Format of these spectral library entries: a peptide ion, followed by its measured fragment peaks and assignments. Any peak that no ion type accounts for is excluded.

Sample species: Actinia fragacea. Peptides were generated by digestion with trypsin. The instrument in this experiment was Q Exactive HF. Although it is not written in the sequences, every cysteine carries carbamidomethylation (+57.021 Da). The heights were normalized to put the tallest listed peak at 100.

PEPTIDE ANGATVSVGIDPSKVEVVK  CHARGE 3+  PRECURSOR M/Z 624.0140
129.102	63	y1-18
130.086	28	y1-17
147.112	69	y1
158.092	20	a2
169.060	40	b2-17
173.128	49	y3^2
186.087	69	b2
212.103	20	internal-GAT-18
225.097	15	b3-18
226.081	14	b3-17
230.112	14	internal-GAT
243.108	68	b3
244.128	27	internal-SVG
246.181	29	y2
254.149	17	internal-ATV-18
270.144	18	internal-TVS-18
272.160	32	internal-ATV
288.155	17	internal-TVS
297.118	22	b4-17
345.248	14	y3
443.272	46	y8^2
500.785	15	y9^2
585.838	44	y11^2
635.373	22	y12^2
635.873	34	y12^2 13C
640.365	23	internal-PSKVEV
678.887	91	y13^2
728.422	22	y14^2
728.924	28	y14^2 13C
778.946	30	y15^2
779.444	32	y15^2 13C
842.978	14	y17^2
885.539	100	y8
1000.563	51	y9
1170.669	65	y11
1356.775	32	y13
Conf.: very high

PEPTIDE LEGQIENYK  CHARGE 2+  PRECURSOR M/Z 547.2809
101.071	7	immonium Q
102.055	18	immonium E
129.102	23	y1-18
130.086	8	y1-17
136.075	14	immonium Y
147.112	20	y1
158.092	4	internal-GQ-28
186.087	17	internal-GQ
215.138	100	a2
216.097	20	internal-EN-28
225.122	3	b2-18
242.149	3	internal-QI
243.133	48	b2
244.092	4	internal-EN
272.159	3	a3
297.118	11	internal-EGQ-18
299.169	6	internal-GQI
300.154	5	b3
310.175	11	y2
315.129	7	internal-EGQ
357.176	7	internal-IEN
400.218	2	a4
407.191	8	y3-17
410.201	4	b4-18
424.217	24	y3
428.213	6	b4
520.235	5	internal-IENY
535.248	13	y4-18
536.238	4	y4-17
553.259	30	y4
649.316	3	y5-17
666.344	32	y5
777.374	5	y6-17
794.400	3	y6
834.399	10	y7-17
851.423	86	y7
962.455	11	y8-18
980.464	27	y8
Conf.: very high

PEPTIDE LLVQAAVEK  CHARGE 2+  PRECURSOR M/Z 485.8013
101.071	9	immonium Q
101.107	4	immonium K
102.055	9	immonium E
129.102	46	y1-18
130.086	22	y1-17
147.112	40	y1
199.180	100	a2
227.175	54	b2
242.149	7	internal-AAV
258.144	12	y2-18
271.138	5	internal-QAA
276.154	10	y2
299.170	8	internal-VQA
341.217	4	internal-LVQ
370.207	15	internal-VQAA
375.222	9	y3
446.260	11	y4
517.296	24	y5
627.346	5	y6-18
628.328	13	y6-17
645.355	24	y6
744.420	49	y7
857.508	9	y8
Conf.: very high